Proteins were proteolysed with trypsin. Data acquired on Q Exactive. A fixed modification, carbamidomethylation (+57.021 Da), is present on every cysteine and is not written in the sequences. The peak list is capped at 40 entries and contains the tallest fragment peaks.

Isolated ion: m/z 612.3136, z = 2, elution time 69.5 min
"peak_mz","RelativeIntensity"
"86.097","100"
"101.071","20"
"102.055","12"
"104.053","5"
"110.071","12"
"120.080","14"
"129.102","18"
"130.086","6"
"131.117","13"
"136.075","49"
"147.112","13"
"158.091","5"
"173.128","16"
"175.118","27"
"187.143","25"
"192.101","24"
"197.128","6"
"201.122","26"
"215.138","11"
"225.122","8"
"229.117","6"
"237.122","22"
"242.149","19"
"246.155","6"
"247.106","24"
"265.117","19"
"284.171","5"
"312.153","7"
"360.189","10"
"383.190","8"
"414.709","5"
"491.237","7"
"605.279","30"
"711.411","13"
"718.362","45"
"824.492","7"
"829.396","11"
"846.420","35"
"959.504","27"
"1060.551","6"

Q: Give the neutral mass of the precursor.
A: With 1.00728 as the proton mass, (m/z − 1.00728) × 2 = 1222.613 Da.

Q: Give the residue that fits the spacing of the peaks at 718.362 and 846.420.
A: Spacing 128.058 -> glutamine (Q), residue mass 128.059.

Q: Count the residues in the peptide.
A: Residue count: 10.

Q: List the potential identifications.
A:
- YTLQINNMAR | confident, 99%

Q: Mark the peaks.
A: 86.097 [imm. L/I]; 101.071 [imm. Q]; 104.053 [imm. M]; 136.075 [imm. Y]; 158.091 [y1-NH3]; 175.118 [y1]; 187.143 [internal TL-CO]; 197.128 [internal TL-H2O]; 215.138 [internal TL]; 237.122 [a2]; 242.149 [internal LQ]; 246.155 [y2]; 247.106 [b2-H2O]; 265.117 [b2]; 360.189 [b3-H2O]; 491.237 [y4]; 605.279 [y5]; 718.362 [y6]; 829.396 [y7-NH3]; 846.420 [y7]; 959.504 [y8]; 1060.551 [y9]